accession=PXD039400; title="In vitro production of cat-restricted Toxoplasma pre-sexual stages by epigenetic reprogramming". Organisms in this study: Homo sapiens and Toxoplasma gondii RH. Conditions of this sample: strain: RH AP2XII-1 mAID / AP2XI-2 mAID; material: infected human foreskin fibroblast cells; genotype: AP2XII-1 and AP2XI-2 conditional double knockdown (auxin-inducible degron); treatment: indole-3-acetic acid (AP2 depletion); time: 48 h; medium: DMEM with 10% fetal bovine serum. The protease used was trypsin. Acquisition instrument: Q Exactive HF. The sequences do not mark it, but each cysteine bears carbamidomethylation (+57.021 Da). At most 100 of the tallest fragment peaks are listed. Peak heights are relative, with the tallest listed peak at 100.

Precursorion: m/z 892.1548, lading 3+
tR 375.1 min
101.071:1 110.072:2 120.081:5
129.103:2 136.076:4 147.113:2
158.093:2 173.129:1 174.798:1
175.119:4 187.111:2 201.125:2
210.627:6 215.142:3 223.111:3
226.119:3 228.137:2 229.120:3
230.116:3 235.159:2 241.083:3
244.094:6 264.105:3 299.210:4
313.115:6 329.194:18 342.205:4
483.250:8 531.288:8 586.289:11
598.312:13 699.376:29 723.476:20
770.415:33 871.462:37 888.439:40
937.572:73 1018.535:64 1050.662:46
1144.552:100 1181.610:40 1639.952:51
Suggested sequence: KGPILTIVDLLDQSYFTALQEPGR, probable
Theoretical neutral mass: 2673.4378 Da; Error: +1.8 ppm; Share of listed intensity explained: 60%; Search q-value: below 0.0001; Stretches of unproven order: K1-I7, V8-D9, L11-S14, Q20-E21, P22-G23
Annotation:
imm. Q: 101.071
imm. F: 120.081
imm. Y: 136.076
y(1)-NH3: 158.093
y(1): 175.119
int(DL-CO): 201.125
int(DL): 229.120
int(DQ): 244.094
y(3): 329.194
int(DLL): 342.205
y(5): 586.289
y(6): 699.376
b(7): 723.476
y(7): 770.415
y(8): 871.462
b(9): 937.572
y(9): 1018.535
b(10): 1050.662
y(10): 1181.610